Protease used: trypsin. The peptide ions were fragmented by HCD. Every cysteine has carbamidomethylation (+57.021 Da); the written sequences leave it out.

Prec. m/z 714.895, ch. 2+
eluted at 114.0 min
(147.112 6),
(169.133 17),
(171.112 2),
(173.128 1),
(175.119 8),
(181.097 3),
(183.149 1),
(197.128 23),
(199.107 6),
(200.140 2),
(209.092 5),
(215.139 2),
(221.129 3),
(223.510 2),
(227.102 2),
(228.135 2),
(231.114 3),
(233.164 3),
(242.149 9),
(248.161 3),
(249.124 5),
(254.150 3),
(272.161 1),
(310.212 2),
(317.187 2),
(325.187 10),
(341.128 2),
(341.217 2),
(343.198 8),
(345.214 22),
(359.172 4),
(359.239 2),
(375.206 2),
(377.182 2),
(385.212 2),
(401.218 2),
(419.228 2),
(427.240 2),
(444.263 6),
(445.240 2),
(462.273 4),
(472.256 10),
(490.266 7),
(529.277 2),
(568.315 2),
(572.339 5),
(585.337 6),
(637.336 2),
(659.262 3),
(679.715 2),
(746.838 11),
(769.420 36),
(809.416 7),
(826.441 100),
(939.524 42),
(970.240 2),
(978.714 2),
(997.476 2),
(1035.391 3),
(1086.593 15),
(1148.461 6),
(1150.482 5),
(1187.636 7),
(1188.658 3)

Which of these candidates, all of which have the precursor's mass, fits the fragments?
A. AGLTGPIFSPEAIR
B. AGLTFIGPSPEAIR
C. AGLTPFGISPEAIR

Option B: AGLTFIGPSPEAIR.

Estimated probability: 0.99
Marked peaks: 171.112 [int GL] | 175.119 [y1] | 197.128 [int LT-H2O] | 199.107 [int PE-CO] | 209.092 [int PE-H2O] | 215.139 [int LT] | 221.129 [int TF-CO] | 227.102 [int PE] | 231.114 [int TF-H2O] | 242.149 [b3] | 249.124 [int TF] | 254.150 [int GLT-H2O] | 272.161 [int GLT] | 325.187 [b4-H2O] | 343.198 [b4] | 359.239 [y3] | 385.212 [y7 2+] | 419.228 [int GLTF] | 462.273 [a5] | 472.256 [b5-H2O] | 490.266 [b5] | 568.315 [y5-NH3] | 585.337 [y5] | 769.420 [y7] | 809.416 [y8-NH3] | 826.441 [y8] | 939.524 [y9] | 1086.593 [y10] | 1187.636 [y11]